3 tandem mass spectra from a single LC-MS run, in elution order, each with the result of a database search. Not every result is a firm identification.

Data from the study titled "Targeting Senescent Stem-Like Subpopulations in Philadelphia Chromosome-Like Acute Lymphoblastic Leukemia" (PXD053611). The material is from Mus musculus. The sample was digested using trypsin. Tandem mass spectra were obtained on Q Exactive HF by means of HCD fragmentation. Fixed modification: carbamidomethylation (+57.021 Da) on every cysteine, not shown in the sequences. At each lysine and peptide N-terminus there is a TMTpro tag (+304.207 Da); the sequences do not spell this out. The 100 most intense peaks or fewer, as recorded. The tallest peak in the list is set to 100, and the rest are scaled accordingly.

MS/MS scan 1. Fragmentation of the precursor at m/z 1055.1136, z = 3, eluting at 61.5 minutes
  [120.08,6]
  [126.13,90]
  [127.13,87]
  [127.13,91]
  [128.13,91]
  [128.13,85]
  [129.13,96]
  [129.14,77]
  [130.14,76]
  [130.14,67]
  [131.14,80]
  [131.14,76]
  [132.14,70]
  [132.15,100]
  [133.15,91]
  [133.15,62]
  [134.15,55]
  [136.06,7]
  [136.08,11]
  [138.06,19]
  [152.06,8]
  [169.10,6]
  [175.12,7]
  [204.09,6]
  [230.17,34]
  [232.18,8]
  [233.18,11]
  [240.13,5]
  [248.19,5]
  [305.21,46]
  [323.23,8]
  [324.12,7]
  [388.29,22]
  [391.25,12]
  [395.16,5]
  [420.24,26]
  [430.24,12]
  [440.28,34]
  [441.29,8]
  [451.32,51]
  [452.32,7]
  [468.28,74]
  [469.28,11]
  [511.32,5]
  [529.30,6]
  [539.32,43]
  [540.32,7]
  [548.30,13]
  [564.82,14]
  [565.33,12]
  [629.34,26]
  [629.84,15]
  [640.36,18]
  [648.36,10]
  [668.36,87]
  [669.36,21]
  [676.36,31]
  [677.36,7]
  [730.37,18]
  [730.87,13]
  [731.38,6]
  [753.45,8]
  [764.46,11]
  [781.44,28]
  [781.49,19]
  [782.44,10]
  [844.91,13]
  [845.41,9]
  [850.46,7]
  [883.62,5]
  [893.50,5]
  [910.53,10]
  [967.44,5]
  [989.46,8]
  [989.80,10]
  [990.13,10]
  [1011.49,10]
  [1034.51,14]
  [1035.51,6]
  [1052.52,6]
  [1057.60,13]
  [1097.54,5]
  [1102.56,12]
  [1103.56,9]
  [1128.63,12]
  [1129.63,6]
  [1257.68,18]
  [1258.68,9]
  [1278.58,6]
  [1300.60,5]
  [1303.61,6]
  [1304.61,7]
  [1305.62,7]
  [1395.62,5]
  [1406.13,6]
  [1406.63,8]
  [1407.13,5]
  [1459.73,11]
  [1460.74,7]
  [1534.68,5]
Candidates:
#1 YAEIS[Phospho]S[Phospho]DEDNDSDEAFESSRK with an M+1 precursor: high
Assigned peaks: 120.08 = immonium F; 126.13 = reporter ion; 127.13 = reporter ion; 127.13 = reporter ion; 128.13 = reporter ion; 128.13 = reporter ion; 129.13 = reporter ion; 129.14 = reporter ion; 130.14 = reporter ion; 130.14 = reporter ion; 131.14 = reporter ion; 131.14 = reporter ion; 132.14 = reporter ion; 132.15 = reporter ion; 133.15 = reporter ion; 133.15 = reporter ion; 134.15 = reporter ion; 136.08 = immonium Y; 305.21 = cleaved tag; 391.25 = y(4)++; 440.28 = a(1); 441.29 = a(1) 13C; 451.32 = y(1); 452.32 = y(1) 13C; 468.28 = b(1); 469.28 = b(1) 13C; 511.32 = a(2); 529.30 = y(6)++; 539.32 = b(2); 540.32 = b(2) 13C; 564.82 = y(7)++; 565.33 = y(7)++ 13C; 629.34 = y(8)++; 629.84 = y(8)++ 13C; 640.36 = a(3); 668.36 = b(3); 669.36 = b(3) 13C; 730.37 = y(10)++; 730.87 = y(10)++ 13C; 731.38 = y(10)++ 13C2; 753.45 = a(4); 764.46 = y(4)-NH3; 781.44 = b(4); 781.49 = y(4); 782.44 = b(4) 13C; 844.91 = y(12)++; 845.41 = y(12)++ 13C; 850.46 = b(5)-H3PO4; 893.50 = y(5)-NH3; 910.53 = y(5); 1057.60 = y(6); 1128.63 = y(7); 1129.63 = y(7) 13C; 1257.68 = y(8); 1258.68 = y(8) 13C; 1459.73 = y(10); 1460.74 = y(10) 13C

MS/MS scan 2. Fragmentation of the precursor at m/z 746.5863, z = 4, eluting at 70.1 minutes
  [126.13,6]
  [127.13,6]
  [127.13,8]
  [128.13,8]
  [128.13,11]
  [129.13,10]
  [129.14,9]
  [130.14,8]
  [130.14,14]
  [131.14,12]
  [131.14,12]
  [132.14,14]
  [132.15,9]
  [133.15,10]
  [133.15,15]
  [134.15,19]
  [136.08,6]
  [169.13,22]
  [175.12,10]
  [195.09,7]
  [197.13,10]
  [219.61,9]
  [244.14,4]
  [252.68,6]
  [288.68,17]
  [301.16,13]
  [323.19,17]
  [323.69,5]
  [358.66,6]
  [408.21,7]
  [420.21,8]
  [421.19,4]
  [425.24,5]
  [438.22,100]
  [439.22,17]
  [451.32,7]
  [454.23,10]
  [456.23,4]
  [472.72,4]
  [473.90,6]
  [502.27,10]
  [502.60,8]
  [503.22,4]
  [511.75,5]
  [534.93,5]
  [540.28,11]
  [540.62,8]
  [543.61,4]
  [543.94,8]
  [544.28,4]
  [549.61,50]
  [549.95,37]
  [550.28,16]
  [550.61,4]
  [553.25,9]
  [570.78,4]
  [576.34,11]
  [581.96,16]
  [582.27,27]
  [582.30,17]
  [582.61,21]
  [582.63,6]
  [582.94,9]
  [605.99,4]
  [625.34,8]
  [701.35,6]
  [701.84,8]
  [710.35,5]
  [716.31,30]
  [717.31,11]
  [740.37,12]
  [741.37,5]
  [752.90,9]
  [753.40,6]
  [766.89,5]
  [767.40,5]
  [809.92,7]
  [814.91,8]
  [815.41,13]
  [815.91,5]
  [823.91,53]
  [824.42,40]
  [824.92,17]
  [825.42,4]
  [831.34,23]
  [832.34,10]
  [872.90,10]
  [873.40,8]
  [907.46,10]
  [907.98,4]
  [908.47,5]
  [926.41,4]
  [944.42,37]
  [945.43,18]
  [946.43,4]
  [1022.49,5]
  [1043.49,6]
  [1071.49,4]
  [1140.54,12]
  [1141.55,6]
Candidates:
#1 RDS[Phospho]FDDRGPSLNPVLDYDHGS[Phospho]R with an M+1 precursor: high
Assigned peaks: 126.13 = reporter ion; 127.13 = reporter ion; 127.13 = reporter ion; 128.13 = reporter ion; 128.13 = reporter ion; 129.13 = reporter ion; 129.14 = reporter ion; 130.14 = reporter ion; 130.14 = reporter ion; 131.14 = reporter ion; 131.14 = reporter ion; 132.14 = reporter ion; 132.15 = reporter ion; 133.15 = reporter ion; 133.15 = reporter ion; 134.15 = reporter ion; 136.08 = immonium Y; 169.13 = internal-PV-CO; 175.12 = y(1); 195.09 = internal-HG; 197.13 = internal-PV; 219.61 = y(4)-H3PO4++; 244.14 = y(2)-H3PO4; 288.68 = b(2)++; 301.16 = y(3)-H3PO4; 323.19 = b(3)-H3PO4++; 323.69 = b(3)-H3PO4++ 13C; 358.66 = y(6)-H3PO4++; 425.24 = internal-PVLD; 438.22 = y(4)-H3PO4; 439.22 = y(4)-H3PO4 13C; 454.23 = b(5)-H3PO4++; 472.72 = y(8)-H3PO4++; 503.22 = b(5)++; 511.75 = b(6)-H3PO4++; 553.25 = y(5)-H3PO4; 570.78 = y(10)-H3PO4++; 576.34 = b(2); 582.27 = b(12)+++; 582.61 = b(12)+++ 13C; 582.94 = b(12)+++ 13C2; 710.35 = b(10)-H3PO4++; 716.31 = y(6)-H3PO4; 717.31 = y(6)-H3PO4 13C; 766.89 = b(11)-H3PO4++; 767.40 = b(11)-H3PO4++ 13C; 823.91 = b(12)-H3PO4++; 824.42 = b(12)-H3PO4++ 13C; 824.92 = b(12)-H3PO4++ 13C2; 825.42 = b(12)-H3PO4++ 13C3; 831.34 = y(7)-H3PO4; 832.34 = y(7)-H3PO4 13C; 872.90 = b(12)++; 873.40 = b(12)++ 13C; 907.46 = b(5)-H3PO4; 944.42 = y(8)-H3PO4; 945.43 = y(8)-H3PO4 13C; 946.43 = y(8)-H3PO4 13C2; 1022.49 = b(6)-H3PO4; 1043.49 = y(9)-H3PO4; 1140.54 = y(10)-H3PO4; 1141.55 = y(10)-H3PO4 13C

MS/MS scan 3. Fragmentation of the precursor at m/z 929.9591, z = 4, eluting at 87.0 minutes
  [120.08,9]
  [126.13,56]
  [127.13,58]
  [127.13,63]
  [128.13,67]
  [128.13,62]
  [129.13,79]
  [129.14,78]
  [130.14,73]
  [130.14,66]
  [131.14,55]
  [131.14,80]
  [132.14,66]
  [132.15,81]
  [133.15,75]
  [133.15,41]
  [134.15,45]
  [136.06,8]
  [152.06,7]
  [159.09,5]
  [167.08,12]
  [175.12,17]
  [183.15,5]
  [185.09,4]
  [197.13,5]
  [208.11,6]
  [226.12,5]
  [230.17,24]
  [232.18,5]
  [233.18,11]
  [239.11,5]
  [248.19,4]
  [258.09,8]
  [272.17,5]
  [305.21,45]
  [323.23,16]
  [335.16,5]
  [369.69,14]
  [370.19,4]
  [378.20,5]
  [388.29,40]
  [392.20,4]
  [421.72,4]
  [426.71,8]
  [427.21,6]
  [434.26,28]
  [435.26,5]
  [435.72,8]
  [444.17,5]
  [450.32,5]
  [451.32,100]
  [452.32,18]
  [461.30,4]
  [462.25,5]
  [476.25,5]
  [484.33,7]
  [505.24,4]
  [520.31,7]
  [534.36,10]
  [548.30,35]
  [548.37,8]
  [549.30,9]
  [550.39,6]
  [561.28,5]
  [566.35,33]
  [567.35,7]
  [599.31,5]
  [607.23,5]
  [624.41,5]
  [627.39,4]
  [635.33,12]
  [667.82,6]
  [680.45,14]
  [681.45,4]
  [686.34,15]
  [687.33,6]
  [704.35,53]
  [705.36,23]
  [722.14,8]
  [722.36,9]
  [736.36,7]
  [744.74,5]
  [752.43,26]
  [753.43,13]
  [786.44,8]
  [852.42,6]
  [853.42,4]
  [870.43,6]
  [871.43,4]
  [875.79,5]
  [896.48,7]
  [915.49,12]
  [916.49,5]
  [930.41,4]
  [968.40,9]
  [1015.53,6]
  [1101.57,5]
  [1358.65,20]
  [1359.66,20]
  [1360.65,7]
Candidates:
#1 ENSS[Phospho]PSVTSANLDHTKPCWYWDK with an M+2 precursor: low
#2 ENSSPS[Phospho]VTSANLDHTKPCWYWDK with an M+2 precursor: very low
#3 ENSSPSVTS[Phospho]ANLDHTKPCWYWDK with an M+2 precursor: very low
#4 ENSSPSVT[Phospho]SANLDHTKPCWYWDK with an M+2 precursor: very low
The doubt is over which residue is modified.
Assigned peaks, taking the likeliest candidate: 126.13 = reporter ion; 127.13 = reporter ion; 127.13 = reporter ion; 128.13 = reporter ion; 128.13 = reporter ion; 129.13 = reporter ion; 129.14 = reporter ion; 130.14 = reporter ion; 130.14 = reporter ion; 131.14 = reporter ion; 131.14 = reporter ion; 132.14 = reporter ion; 132.15 = reporter ion; 133.15 = reporter ion; 133.15 = reporter ion; 134.15 = reporter ion; 159.09 = immonium W; 305.21 = cleaved tag; 434.26 = b(1); 435.26 = b(1) 13C; 444.17 = internal-PCW; 451.32 = y(1); 452.32 = y(1) 13C; 520.31 = a(2); 548.30 = b(2); 549.30 = b(2) 13C; 566.35 = y(2); 567.35 = y(2) 13C; 607.23 = internal-PCWY; 635.33 = b(3); 704.35 = b(4)-H3PO4; 705.36 = b(4)-H3PO4 13C; 752.43 = y(3); 753.43 = y(3) 13C; 786.44 = internal-DHTK; 915.49 = y(4); 916.49 = y(4) 13C; 968.40 = b(6)-H2O; 1101.57 = y(5); 1358.65 = y(7); 1359.66 = y(7) 13C; 1360.65 = y(7) 13C2